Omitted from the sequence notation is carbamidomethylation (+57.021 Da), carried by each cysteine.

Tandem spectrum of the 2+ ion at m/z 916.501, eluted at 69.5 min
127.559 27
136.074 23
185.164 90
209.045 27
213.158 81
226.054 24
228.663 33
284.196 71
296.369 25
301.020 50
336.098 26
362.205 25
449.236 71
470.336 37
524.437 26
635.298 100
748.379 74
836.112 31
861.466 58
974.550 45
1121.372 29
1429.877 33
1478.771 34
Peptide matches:
  LVAATDSTVLILGESGTGK [strong]
Mods: none
Formula: C79H138N20O29
Calculated monoisotopic mass: 1830.9939 Da
Intensity explained: 59%
Source protein: Sigma-54 dependent transcriptional regulator (NITMOv2_3630, A0A0K2GHD4)
Taxon: Nitrospira moscoviensis
Precursor neutral mass: 1830.987 Da
Residues the ladder does not order: L1-V2, A4-V9, G13-E14, G16-K19
Assignments:
127.559 27 unknown
136.074 23 unknown
185.164 90 a2
209.045 27 unknown
213.158 81 b2
226.054 24 unknown
228.663 33 unknown
284.196 71 b3
296.369 25 unknown
301.020 50 unknown
336.098 26 unknown
362.205 25 y4
449.236 71 y5
470.336 37 unknown
524.437 26 unknown
635.298 100 y7
748.379 74 y8
836.112 31 unknown
861.466 58 y9
974.550 45 y10
1121.372 29 unknown
1429.877 33 unknown
1478.771 34 unknown

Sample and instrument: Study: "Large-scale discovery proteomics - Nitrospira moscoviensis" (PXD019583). Sampled organism(s): Nitrospira moscoviensis. The sample: run type: fraction series; strain: M-1; genome: NZ_CP011801.1; material: cells; medium: NOB mineral salts medium with nitrite; setting: membrane bioreactor, steady state; extract: soluble protein fraction, high pH reversed-phase fractionated; fraction: high pH fraction 8. Proteins were subjected to digestion with trypsin. The mass spectrometer was Q Exactive.